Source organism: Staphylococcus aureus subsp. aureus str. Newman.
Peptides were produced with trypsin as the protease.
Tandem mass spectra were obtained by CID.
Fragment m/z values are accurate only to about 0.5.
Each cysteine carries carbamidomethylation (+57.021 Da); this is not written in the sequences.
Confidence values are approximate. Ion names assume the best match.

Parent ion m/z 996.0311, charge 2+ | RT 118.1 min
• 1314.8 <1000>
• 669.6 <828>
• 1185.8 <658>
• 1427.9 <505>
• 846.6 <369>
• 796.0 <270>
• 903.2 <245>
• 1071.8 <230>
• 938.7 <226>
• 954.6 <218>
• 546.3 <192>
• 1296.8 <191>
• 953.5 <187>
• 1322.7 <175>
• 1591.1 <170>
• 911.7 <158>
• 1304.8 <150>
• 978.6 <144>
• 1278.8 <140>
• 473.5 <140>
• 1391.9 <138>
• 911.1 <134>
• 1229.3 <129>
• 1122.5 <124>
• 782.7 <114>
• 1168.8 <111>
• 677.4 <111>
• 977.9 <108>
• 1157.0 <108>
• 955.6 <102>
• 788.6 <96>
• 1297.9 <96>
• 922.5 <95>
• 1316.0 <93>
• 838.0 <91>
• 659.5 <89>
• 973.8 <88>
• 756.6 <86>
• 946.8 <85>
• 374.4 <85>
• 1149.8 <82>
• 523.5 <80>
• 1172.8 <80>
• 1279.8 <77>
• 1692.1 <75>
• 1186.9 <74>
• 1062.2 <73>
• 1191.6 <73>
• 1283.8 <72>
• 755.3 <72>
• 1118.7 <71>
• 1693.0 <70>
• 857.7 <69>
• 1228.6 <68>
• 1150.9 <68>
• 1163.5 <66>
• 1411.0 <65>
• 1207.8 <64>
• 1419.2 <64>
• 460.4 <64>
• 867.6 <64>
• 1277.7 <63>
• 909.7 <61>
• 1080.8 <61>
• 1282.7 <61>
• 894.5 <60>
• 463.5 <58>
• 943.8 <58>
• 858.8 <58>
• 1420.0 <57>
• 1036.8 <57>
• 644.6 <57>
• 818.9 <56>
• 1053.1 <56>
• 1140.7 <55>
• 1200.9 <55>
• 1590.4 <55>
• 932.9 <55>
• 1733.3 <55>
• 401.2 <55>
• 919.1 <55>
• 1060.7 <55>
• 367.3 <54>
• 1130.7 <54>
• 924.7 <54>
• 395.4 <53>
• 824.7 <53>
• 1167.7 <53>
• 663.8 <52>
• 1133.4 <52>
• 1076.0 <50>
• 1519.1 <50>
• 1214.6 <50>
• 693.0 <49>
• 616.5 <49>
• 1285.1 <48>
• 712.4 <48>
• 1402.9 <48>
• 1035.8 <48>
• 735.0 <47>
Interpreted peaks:
- 374.4: y(3) +VKK
- 473.5: y(4) +V
- 669.6: y(6) +PV
- 782.7: y(7) +L
- 911.7: y(8) +E
- 1071.8: y(9) +C
- 1185.8: y(10) +N
- 1314.8: y(11) +E
- 1427.9: y(12) +I
- 1591.1: y(13) +Y
- 796.0: y(13)++
- 1692.1: y(14) +T
- 846.6: y(14)++
- 903.2: y(15)++ +L
- 938.7: y(16)++ +A
- 401.2: b(4)
- 677.4: b(6) +YI
- 1322.7: b(11)
- 1167.7: y(10)-H2O
- 1168.8: y(10)-NH3
- 1296.8: y(11)-H2O
- 1411.0: y(12)-NH3
- 546.3: b(5)-H2O
- 659.5: b(6)-H2O
- 788.6: b(7)-H2O
- 1191.6: b(10)-H2O
- 1304.8: b(11)-H2O
- 1186.9: y(10) iso1
- 1297.9: y(11)-H2O iso1
- 1316.0: y(11) iso1
- 1693.0: y(14) iso1
Candidate sequences:
#1 DALTYIENCELPVVVKK	99%
Molecular formula: C89H147N21O28S | Calculated monoisotopic mass: 1990.0445 Da | Error: +1.6 ppm | Explained intensity: 57% | Cleavages seen: 13 of 16 | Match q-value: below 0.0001 | Taxon: Staphylococcus aureus